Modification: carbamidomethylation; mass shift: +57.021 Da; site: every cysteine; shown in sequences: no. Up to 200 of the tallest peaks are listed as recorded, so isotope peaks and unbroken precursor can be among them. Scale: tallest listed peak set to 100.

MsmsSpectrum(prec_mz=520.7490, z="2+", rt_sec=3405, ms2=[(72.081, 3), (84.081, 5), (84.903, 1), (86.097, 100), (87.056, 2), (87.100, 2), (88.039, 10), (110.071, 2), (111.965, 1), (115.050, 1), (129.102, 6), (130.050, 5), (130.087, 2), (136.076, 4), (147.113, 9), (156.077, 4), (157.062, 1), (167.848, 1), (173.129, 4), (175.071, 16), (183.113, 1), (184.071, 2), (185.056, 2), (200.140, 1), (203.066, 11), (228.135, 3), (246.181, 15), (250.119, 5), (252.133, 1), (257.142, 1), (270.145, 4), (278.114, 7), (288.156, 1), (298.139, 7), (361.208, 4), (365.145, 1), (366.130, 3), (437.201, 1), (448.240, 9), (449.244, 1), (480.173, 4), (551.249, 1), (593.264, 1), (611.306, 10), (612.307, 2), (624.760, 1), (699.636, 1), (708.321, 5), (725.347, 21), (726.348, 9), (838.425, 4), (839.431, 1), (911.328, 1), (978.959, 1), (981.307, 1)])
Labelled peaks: y1 +K (147.113), y2 +V (246.181), y3 +D (361.208), y4 +S (448.240), y5 +Y (611.306), y6 +N (725.347), y7 +I (838.425), b2 +DS (203.066), y1-H2O (129.102), y1-NH3 (130.087), y6-NH3 (708.321), b2-H2O (185.056), b3-H2O (298.139), a1 (88.039), a2 (175.071), a3 (288.156), int. IN-CO (200.140), int. IN (228.135), int. NY-CO (250.119), int. NY (278.114), int. NYS (365.145), int. YSD (366.130), int. NYSD (480.173), immonium V (72.081), immonium K-NH3 (84.081), immonium L/I (86.097), immonium N (87.056), immonium Y (136.076), immonium L/I iso1 (87.100), y4 iso1 (449.244), y5 iso1 (612.307), y6 iso1 (726.348), y7 iso1 (839.431)
Suggested sequence: DSINYSDVK
Probability: 99%
Could also be: none close
Mods: none
Chemical formula: C44H69N11O18
Mass error: +1.2 ppm
Share of listed intensity explained: 88%
Bond coverage: 7 of 8
Taxon: Helicobacter pylori
Precursor neutral mass: 1039.483 Da
Residues whose order the peaks leave open: D1-S2

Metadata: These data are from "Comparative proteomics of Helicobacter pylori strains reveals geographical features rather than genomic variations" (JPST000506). Sample conditions: organism: Helicobacter pylori. Digestion enzyme: trypsin.